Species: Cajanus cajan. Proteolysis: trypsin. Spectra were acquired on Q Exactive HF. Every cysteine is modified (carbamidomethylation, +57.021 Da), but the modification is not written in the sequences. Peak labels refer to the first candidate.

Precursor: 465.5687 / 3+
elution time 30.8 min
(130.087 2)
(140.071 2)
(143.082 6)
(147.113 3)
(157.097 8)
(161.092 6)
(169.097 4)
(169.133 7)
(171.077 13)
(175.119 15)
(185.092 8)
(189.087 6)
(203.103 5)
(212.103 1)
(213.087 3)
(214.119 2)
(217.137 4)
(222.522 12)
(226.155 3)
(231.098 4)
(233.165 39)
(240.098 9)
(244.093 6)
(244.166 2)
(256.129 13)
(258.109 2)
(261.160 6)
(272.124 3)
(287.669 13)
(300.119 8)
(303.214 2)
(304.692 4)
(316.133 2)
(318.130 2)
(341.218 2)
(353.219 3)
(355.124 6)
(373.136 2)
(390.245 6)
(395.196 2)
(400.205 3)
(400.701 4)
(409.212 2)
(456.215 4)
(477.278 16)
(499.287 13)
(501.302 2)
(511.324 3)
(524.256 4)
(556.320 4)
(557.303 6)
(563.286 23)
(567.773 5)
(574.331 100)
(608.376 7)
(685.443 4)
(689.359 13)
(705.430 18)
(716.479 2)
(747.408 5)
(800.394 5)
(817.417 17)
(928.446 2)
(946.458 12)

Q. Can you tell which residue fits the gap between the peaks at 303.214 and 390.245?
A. That is a gap of 87.031, so it matches serine (S) (residue mass 87.032).

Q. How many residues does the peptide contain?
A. A total of 12 residues.

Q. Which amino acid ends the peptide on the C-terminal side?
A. R, arginine.

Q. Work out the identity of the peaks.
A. {"175.119": "y1+", "303.214": "y2+", "390.245": "y3+", "477.278": "y4+", "574.331": "y5+", "287.669": "y5++", "689.359": "y6+", "817.417": "y7+", "409.212": "y7++", "946.458": "y8+", "524.256": "y9++", "567.773": "y10++", "261.160": "b2+", "556.320": "y5-H2O+", "557.303": "y5-NH3+", "800.394": "y7-NH3+", "400.205": "y7-H2O++", "400.701": "y7-NH3++", "928.446": "y8-H2O+", "233.165": "a2+", "161.092": "int ST-CO", "171.077": "int ST-H2O", "189.087": "int ST", "203.103": "int TE-CO", "213.087": "int DP", "231.098": "int TE", "240.098": "int EQ-H2O", "244.093": "int QD", "258.109": "int EQ", "272.124": "int PSS", "300.119": "int DPS", "318.130": "int STE", "355.124": "int EQD-H2O", "373.136": "int EQD"}

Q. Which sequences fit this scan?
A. FLSTEQDPSSKR
Confidence: 99%
Not ruled out: none
Another precursor seems to contribute: SPAIPAM[Oxidation]TK/2 at m/z 466.25, with y1+ 147.113, b2+ 185.092, b3+ 256.129, y3+ 395.196, y5+ 563.286, y7+ 747.408